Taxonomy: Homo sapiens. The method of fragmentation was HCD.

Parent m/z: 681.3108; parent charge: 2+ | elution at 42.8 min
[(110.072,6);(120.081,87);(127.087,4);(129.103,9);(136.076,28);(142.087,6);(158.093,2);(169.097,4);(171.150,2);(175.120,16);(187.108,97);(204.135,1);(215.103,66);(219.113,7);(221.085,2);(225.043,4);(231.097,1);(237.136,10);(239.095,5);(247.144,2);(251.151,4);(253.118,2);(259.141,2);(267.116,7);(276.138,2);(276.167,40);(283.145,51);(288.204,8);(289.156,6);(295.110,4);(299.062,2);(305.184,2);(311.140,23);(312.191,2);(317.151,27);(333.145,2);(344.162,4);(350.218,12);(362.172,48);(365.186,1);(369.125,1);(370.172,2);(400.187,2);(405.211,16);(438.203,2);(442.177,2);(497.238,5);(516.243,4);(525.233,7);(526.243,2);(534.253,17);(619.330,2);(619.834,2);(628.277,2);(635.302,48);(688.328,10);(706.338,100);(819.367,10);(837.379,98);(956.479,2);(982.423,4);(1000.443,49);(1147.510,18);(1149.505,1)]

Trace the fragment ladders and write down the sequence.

With a charge of 2+, the precursor at m/z 681.3108 amounts to 1360.607 Da as a neutral molecule.

The y ions, taken from the C-terminus, build up from water plus a proton (19.018):
y1 175.120: +156.102 = R
y2 276.167: +101.047 = T
y3 405.211: +129.044 = E
y4 534.253: +129.042 = E
y5 635.302: +101.049 = T
y6 706.338: +71.036 = A
y7 837.379: +131.041 = M
y8 1000.443: +163.064 = Y
y9 1147.510: +147.067 = F
Subtract the last y ion from the whole peptide (MH+): 214.10 = a gap (could be D + V, in either order)

In the b series, reading runs from the N-terminus and begins at a proton (1.007):
b2 215.103: +214.096 = a gap (could be D + V, in either order)
b3 362.172: +147.069 = F
b4 525.233: +163.061 = Y

That gives [214.096]FYMATEETR; these steps do not settle the rest.

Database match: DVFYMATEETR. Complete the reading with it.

DV weighs 214.095, for the gap of 214.096.
Its calculated mass is 1360.597 Da, and the precursor gives 1360.607.

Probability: 99%
Peak identities: 175.120 y1; 276.167 y2; 405.211 y3; 534.253 y4; 635.302 y5; 706.338 y6; 837.379 y7; 1000.443 y8; 1147.510 y9; 215.103 b2; 362.172 b3; 525.233 b4; 158.093 y1-NH3; 259.141 y2-NH3; 516.243 y4-H2O; 688.328 y6-H2O; 819.367 y7-H2O; 344.162 b3-H2O; 187.108 a2; 497.238 a4; 231.097 internal-TE; 247.144 internal-VF; 267.116 internal-YM-CO; 283.145 internal-FY-CO; 295.110 internal-YM; 311.140 internal-FY; 120.081 immonium F; 136.076 immonium Y